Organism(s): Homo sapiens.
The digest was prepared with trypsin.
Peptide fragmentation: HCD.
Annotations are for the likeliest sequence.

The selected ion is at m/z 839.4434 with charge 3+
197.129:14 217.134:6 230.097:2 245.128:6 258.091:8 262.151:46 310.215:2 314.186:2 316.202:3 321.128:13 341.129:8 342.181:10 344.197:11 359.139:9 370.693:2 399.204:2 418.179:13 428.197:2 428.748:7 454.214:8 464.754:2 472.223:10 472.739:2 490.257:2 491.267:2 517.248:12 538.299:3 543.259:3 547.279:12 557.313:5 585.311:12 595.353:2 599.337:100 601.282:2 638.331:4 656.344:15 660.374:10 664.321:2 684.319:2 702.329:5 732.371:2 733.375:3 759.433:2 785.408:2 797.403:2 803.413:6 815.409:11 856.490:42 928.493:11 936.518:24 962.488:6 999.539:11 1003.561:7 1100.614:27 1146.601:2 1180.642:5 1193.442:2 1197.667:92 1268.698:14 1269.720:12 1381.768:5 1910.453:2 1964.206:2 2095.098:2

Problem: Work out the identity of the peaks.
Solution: 262.15 y(2) +SR | 490.26 y(4) +LD | 547.28 y(5) +G | 660.37 y(6) +L | 759.43 y(7) +V | 856.49 y(8) +P | 428.75 y(8)(2+) | 1003.56 y(9) +F | 1100.61 y(10) +P | 1197.67 y(11) +P | 599.34 y(11)(2+) | 1268.70 y(12) +A | 1381.77 y(13) +L | 321.13 b(2) +[+42.0106]-MF | 418.18 b(3) +P | 517.25 b(4) +V | 664.32 b(5) +F | 245.13 y(2)-17 | 1180.64 y(11)-17 | 197.13 PV internal | 230.10 PC[+57.0215]-28 internal | 258.09 PC[+57.0215] internal | 310.22 PVL internal | 341.13 PC[+57.0215]T-18 internal | 342.18 PPF internal | 344.20 FPV internal | 359.14 PC[+57.0215]T internal | 472.22 PC[+57.0215]TL internal | 491.27 FPVF internal | 538.30 PPFPV internal | 585.31 PC[+57.0215]TLL internal | 601.28 PVFPC[+57.0215] internal | 656.34 PC[+57.0215]TLLA internal | 702.33 PVFPC[+57.0215]T internal

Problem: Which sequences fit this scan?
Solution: [+42.0106]-MFPVFPC[+57.0215]TLLAPPFPVLGLDSR
ID confidence: very strong